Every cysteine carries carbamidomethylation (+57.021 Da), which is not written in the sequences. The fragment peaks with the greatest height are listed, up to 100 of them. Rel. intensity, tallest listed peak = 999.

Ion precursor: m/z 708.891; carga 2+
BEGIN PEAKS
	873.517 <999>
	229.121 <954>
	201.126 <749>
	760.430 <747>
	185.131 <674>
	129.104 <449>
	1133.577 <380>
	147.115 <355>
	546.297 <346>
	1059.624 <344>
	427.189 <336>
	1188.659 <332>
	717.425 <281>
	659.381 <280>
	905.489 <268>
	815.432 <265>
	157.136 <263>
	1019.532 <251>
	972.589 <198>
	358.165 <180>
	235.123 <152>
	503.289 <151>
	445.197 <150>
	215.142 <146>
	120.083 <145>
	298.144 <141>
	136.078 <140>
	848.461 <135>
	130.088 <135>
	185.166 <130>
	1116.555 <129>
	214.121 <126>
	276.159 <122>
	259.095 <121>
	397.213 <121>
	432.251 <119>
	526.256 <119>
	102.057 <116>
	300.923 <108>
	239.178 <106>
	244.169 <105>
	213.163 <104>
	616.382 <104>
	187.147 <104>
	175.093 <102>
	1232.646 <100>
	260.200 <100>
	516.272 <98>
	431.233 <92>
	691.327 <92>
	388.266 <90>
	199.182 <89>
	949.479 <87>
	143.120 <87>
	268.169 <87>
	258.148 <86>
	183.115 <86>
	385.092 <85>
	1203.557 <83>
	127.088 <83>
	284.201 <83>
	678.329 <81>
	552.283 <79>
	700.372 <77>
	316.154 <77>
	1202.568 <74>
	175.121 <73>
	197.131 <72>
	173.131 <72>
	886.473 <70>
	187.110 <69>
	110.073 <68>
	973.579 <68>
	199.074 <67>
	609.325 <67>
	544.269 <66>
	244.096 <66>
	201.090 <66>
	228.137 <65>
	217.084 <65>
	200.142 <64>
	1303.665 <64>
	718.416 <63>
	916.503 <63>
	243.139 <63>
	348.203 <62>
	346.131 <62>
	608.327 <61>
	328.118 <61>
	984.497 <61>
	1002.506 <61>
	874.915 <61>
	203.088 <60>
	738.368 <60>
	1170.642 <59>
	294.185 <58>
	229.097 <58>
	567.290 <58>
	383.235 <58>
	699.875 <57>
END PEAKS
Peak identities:
102.057 imm(E)
129.104 y1-H2O
130.088 y1-NH3
147.115 y1
185.166 int VL-CO
187.110 int SV
187.147 int LT-CO
197.131 int LT-H2O
199.074 int ES-H2O
200.142 int IN-CO
201.126 a2
213.163 int VL
215.142 int LT
217.084 int ES
228.137 int IN
229.121 b2
258.148 y2-H2O
259.095 int EE
276.159 y2
298.144 int ESV-H2O
316.154 int ESV
328.118 int EES-H2O
346.131 int EES
358.165 b3
427.189 b4-H2O
432.251 y4
445.197 b4
516.272 a5
526.256 b5-H2O
544.269 b5
546.297 y5
659.381 y6
700.372 p-NH3 2+
760.430 y7
873.517 y8
972.589 y9
1059.624 y10
1170.642 y11-H2O
1188.659 y11
Plausible peptides:
1. VEESVLTINGVEK (0.99)
PTMs: none | Chemical formula: C61H105N15O23 | Monoisotopic mass: 1415.7508 Da | Backbone bonds with an ion: 10 of 12 | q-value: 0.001 | Species: Carnobacterium maltaromaticum | Measured neutral mass: 1415.767 Da

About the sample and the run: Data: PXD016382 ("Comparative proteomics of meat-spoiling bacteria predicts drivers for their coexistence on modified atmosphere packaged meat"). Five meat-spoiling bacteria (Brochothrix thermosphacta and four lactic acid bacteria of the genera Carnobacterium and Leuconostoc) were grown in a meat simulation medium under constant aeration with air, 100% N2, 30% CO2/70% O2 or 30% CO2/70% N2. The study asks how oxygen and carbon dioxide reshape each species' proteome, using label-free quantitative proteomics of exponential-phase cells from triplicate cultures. The sample: material: bacterial cells; medium: meat simulation medium; time: exponential growth phase. Enzyme: trypsin. MS2 spectra: HCD, acquired on Q Exactive HF-X.